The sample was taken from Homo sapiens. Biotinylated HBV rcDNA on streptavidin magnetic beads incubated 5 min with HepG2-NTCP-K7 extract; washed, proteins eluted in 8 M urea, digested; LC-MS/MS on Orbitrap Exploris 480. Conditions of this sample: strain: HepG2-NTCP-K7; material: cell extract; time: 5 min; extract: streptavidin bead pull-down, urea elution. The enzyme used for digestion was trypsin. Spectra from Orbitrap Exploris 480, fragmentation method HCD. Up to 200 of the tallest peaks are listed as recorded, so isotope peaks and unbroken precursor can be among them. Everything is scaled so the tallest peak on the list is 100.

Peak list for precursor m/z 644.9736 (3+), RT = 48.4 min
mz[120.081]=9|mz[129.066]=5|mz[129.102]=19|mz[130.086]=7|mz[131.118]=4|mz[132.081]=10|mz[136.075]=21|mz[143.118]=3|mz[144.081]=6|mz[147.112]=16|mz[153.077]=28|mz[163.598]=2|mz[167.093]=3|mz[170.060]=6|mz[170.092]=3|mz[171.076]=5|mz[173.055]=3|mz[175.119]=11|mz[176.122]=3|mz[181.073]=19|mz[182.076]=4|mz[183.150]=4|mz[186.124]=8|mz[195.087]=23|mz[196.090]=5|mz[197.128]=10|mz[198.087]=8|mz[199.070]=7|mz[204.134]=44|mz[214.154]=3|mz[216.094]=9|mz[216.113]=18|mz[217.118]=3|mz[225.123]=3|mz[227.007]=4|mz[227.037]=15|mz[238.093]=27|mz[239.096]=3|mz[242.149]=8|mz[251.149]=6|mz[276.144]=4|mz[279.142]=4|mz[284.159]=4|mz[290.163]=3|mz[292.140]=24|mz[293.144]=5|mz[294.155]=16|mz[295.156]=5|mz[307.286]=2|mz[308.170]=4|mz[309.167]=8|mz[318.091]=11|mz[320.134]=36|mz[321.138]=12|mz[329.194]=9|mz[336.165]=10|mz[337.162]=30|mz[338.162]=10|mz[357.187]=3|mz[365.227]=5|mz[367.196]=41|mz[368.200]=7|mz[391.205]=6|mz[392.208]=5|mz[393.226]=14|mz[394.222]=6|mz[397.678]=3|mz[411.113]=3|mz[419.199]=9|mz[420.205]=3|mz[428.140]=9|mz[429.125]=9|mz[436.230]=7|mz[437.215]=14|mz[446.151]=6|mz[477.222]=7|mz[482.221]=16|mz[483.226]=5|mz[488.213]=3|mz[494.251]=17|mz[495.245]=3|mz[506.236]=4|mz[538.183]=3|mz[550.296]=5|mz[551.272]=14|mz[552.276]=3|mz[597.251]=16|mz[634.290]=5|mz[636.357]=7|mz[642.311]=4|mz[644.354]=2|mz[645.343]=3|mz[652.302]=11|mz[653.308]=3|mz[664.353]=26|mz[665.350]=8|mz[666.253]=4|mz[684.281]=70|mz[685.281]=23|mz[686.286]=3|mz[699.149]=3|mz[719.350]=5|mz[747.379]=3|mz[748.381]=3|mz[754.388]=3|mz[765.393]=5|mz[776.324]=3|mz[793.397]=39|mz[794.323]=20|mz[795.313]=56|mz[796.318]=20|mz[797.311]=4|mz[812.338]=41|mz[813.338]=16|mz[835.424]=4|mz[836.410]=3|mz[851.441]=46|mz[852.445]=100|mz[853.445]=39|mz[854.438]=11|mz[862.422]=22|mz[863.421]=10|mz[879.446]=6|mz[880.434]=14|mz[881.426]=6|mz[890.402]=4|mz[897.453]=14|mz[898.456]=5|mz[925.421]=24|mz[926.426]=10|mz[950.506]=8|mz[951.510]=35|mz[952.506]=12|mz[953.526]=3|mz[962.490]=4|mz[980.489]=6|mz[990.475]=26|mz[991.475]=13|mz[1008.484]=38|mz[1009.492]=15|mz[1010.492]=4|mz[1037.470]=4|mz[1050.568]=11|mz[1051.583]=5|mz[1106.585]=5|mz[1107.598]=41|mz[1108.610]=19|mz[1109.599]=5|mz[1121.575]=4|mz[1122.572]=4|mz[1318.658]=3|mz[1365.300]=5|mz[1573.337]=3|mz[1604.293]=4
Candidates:
* [Carbamidomethyl]-WLHGLESQIQSDDYGK (low)
* WLH[Carbamidomethyl]GLESQIQSDDYGK (very low)
Neutral mass: 1931.899 Da
Interpreted peaks (first sequence): y1-H2O = 129.10 | y1-NH3 = 130.09 | Y immonium = 136.08 | y1 = 147.11 | internal-HG-CO = 167.09 | y2-H2O = 186.12 | internal-HG = 195.09 | internal-HG isotope = 196.09 | y2 = 204.13 | internal-QI-CO = 214.15 | a1 = 216.11 | a1 isotope = 217.12 | internal-QI = 242.15 | internal-LH = 251.15 | b4^2 = 276.14 | internal-LHG = 308.17 | internal-SDD = 318.09 | a2 = 329.19 | b2 = 357.19 | y3 = 367.20 | y3 isotope = 368.20 | internal-HGLE = 437.22 | internal-QSDD = 446.15 | y4 = 482.22 | y4 isotope = 483.23 | b3 = 494.25 | b4 = 551.27 | b4 isotope = 552.28 | y5 = 597.25 | a5 = 636.36 | b5 = 664.35 | y6 = 684.28 | y6 isotope = 685.28 | y6 2nd isotope = 686.29 | b6 = 793.40 | y7-H2O = 794.32 | y7-NH3 = 795.31 | y7-NH3 isotope = 796.32 | y7 = 812.34 | y7 isotope = 813.34 | y15-H2O^2 = 836.41 | b7-H2O = 862.42 | b7-H2O isotope = 863.42 | b7 = 880.43 | y8 = 925.42 | y8 isotope = 926.43 | a8 = 980.49 | b8-H2O = 990.48 | b8-H2O isotope = 991.48 | b8 = 1008.48 | b8 isotope = 1009.49 | b8 2nd isotope = 1010.49 | b9 = 1121.58 | b9 isotope = 1122.57 | b11-H2O = 1318.66